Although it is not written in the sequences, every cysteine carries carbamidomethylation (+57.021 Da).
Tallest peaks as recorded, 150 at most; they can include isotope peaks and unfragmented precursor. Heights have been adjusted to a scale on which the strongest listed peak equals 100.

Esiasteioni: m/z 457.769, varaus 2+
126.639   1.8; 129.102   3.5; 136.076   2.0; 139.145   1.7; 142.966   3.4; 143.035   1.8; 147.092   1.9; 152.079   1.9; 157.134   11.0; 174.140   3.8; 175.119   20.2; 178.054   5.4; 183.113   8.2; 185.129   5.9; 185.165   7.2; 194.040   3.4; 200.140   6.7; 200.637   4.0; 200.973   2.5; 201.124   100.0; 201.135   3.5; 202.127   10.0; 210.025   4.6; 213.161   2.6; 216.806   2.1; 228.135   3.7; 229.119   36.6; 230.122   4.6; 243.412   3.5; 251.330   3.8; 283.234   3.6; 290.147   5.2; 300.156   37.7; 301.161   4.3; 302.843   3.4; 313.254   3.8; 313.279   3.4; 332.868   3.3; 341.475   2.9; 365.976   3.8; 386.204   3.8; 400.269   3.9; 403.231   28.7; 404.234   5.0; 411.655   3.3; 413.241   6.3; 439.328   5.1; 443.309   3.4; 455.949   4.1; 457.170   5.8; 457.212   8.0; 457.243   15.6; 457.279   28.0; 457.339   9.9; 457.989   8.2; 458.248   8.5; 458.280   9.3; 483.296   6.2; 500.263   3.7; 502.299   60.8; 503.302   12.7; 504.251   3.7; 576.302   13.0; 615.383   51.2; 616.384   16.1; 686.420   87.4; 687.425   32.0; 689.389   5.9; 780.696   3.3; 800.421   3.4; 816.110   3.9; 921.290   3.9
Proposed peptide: DLALVIDR (moderate) or DLALVLDR (very weak)
Precursor neutral mass: 913.523 Da
Annotation for the leading candidate:
* 157.134 = internal LA-CO
* 175.119 = y1
* 185.129 = internal LA
* 185.165 = internal LV-CO
* 201.124 = a2
* 202.127 = a2 iso1
* 213.161 = internal LV
* 229.119 = b2
* 230.122 = b2 iso1
* 290.147 = y2
* 300.156 = b3
* 301.161 = b3 iso1
* 386.204 = y3-NH3
* 403.231 = y3
* 404.234 = y3 iso1
* 413.241 = b4
* 502.299 = y4
* 503.302 = y4 iso1
* 615.383 = y5
* 616.384 = y5 iso1
* 686.420 = y6
* 687.425 = y6 iso1

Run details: Sample species: Dehalococcoides mccartyi CBDB1. Experimental condition: strain: CBDB1; material: cells; medium: carbonate-buffered synthetic medium with acetate, hydrogen and 1,2,3-trichlorobenzene. Digested with trypsin.